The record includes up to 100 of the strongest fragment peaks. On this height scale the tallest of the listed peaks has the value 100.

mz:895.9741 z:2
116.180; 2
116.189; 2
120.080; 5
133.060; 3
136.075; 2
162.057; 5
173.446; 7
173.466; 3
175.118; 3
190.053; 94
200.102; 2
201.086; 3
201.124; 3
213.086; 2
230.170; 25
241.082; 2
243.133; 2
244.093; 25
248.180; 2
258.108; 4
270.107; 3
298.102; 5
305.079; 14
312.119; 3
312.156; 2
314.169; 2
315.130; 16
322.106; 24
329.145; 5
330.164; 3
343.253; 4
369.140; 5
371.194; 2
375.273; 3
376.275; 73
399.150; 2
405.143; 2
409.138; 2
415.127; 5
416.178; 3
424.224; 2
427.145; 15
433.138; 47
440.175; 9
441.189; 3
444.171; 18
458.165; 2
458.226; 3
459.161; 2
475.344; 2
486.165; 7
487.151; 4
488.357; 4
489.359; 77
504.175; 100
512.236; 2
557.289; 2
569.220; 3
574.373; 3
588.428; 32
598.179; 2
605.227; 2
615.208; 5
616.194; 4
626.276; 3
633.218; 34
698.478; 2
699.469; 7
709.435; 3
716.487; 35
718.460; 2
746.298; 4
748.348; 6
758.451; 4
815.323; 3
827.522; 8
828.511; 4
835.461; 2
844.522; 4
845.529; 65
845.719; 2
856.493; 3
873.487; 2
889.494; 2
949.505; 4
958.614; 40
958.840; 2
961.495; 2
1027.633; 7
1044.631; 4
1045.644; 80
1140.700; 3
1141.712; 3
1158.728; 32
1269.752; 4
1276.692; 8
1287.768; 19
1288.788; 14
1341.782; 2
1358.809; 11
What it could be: {"[+42.0106]-M[+15.9949]DQAELSIEQVLK[+229.1629]": "high, 99%"}
Mass error: +0.1 ppm; Backbone bonds with an ion: 12 of 12; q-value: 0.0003; Observed mass: 1789.934 Da
Peak labels: {"y1": 376.275, "y2": 489.359, "y3": 588.428, "y4": 716.487, "y5": 845.529, "y6": 958.614, "y7": 1045.644, "y8": 1158.728, "y9": 1287.768, "y10": 1358.809, "b1": 190.053, "b2": 305.079, "b3": 433.138, "b4": 504.175, "b5": 633.218, "b6": 746.298, "y4-H2O": 698.478, "y5-H2O": 827.522, "y7-H2O": 1027.633, "y9-H2O": 1269.752, "y10-NH3": 1341.782, "b2-CH4SO": 241.082, "b3-CH4SO": 369.140, "b3-H2O": 415.127, "b4-CH4SO": 440.175, "b4-H2O": 486.165, "b4-NH3": 487.151, "b5-CH4SO": 569.220, "b5-H2O": 615.208, "b5-NH3": 616.194, "b7-H2O": 815.323, "a1": 162.057, "a3": 405.143, "a5": 605.227, "internal QA": 200.102, "internal AE": 201.086, "internal LS": 201.124, "internal EL": 243.133, "internal DQ": 244.093, "internal EQ": 258.108, "internal ELS-H2O": 312.156, "internal AEL": 314.169, "internal DQA": 315.130, "internal QAE": 329.145, "internal ELS": 330.164, "internal IEQ": 371.194, "internal DQAE": 444.171, "internal SIEQ": 458.226, "whole tag": 230.170}

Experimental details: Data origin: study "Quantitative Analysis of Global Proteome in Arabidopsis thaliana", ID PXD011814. The specimen is from Arabidopsis thaliana. The sample: material: seedling. Cleavage enzyme: trypsin. Mass spectrometer Q Exactive, fragmentation HCD.